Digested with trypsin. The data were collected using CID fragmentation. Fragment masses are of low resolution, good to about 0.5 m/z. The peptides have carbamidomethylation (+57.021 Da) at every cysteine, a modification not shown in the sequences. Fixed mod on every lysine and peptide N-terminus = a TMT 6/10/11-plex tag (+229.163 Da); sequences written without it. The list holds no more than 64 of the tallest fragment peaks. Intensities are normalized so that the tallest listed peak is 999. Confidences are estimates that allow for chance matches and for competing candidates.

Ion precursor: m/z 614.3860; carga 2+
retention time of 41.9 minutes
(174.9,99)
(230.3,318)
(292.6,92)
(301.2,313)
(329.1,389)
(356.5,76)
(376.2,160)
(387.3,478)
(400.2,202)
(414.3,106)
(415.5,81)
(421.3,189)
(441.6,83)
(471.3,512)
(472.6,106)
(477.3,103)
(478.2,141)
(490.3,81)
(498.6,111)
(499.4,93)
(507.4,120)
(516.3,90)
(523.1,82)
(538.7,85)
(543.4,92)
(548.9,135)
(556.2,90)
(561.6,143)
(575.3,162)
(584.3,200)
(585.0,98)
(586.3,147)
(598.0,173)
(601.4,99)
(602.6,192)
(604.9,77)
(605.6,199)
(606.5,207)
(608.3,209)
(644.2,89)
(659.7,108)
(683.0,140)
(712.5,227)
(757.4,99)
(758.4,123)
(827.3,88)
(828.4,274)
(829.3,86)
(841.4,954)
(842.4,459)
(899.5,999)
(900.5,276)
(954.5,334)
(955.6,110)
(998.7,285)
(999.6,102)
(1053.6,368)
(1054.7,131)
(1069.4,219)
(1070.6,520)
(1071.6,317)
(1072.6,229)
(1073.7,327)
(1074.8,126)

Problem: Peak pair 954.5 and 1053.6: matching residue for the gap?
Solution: Delta = 99.1; match: valine (V) (residue mass 99.1).

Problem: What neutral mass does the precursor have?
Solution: 1226.757 Da, from (m/z − 1.00728) × 2.

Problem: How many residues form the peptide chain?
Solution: 9 residues in total.

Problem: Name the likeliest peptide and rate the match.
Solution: VAALQEIVR
Posterior probability: 99%
Other candidates: none

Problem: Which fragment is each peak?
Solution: 174.9 [y1 +R] | 387.3 [y3 +IV] | 516.3 [y4 +E] | 644.2 [y5 +Q] | 757.4 [y6 +L] | 828.4 [y7 +A] | 899.5 [y8 +A] | 329.1 [b1 +V] | 400.2 [b2 +A] | 471.3 [b3 +A] | 584.3 [b4 +L] | 712.5 [b5 +Q] | 841.4 [b6 +E] | 954.5 [b7 +I] | 1053.6 [b8 +V] | 301.2 [a1] | 605.6 [p-H2O^2] | 829.3 [y7 isotope] | 842.4 [b6 isotope] | 900.5 [y8 isotope] | 955.6 [b7 isotope] | 1054.7 [b8 isotope]

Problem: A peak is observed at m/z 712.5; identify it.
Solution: The peak at m/z 712.5 is assigned to b5, which represents the first 5 residues (VAALQ), charge 1+.

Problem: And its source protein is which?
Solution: tRNA (carboxymethyluridine(34)-5-O)-methyltransferase ALKBH8 (ALKBH8, Q96BT7), residues 483 to 491.

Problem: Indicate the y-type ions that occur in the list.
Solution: y1, y3, y4, y5, y6, y7 and y8.